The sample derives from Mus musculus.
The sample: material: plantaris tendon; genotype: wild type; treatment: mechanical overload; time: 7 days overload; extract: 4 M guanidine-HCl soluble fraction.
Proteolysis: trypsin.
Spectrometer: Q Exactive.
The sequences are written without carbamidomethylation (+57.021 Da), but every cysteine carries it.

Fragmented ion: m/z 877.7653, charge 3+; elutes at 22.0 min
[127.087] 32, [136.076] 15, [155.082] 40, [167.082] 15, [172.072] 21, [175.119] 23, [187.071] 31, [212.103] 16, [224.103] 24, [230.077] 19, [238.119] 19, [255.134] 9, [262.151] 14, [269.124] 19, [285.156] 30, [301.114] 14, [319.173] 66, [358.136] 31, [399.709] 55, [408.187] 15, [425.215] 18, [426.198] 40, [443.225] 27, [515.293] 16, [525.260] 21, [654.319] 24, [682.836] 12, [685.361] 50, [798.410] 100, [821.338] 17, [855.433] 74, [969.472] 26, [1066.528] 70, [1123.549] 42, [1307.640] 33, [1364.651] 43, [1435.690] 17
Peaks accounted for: 175.119 = y1 +R; 262.151 = y2 +S; 319.173 = y3 +G; 515.293 = y5 +PV; 685.361 = y7 +P(ox)G; 798.410 = y8 +P(ox); 399.709 = y8++; 855.433 = y9 +G; 1066.528 = y11 +PN; 1123.549 = y12 +G; 1307.640 = y14 +PS; 654.319 = y14++; 1364.651 = y15 +G; 682.836 = y15++; 1435.690 = y16 +A; 187.071 = b2 +GE; 301.114 = b3 +N; 358.136 = b4 +G; 969.472 = b11; 525.260 = y11-NH3++; 127.087 = GP-CO internal; 155.082 = GP internal; 172.072 = NG internal; 212.103 = PN internal; 269.124 = GPN internal; 285.156 = NGI internal
Proposed peptide: GENGIVGPTGSVGAAGPSGPNGP(ox)P(ox)GPVGSR
How sure: moderate, 75%
Runners-up: n/a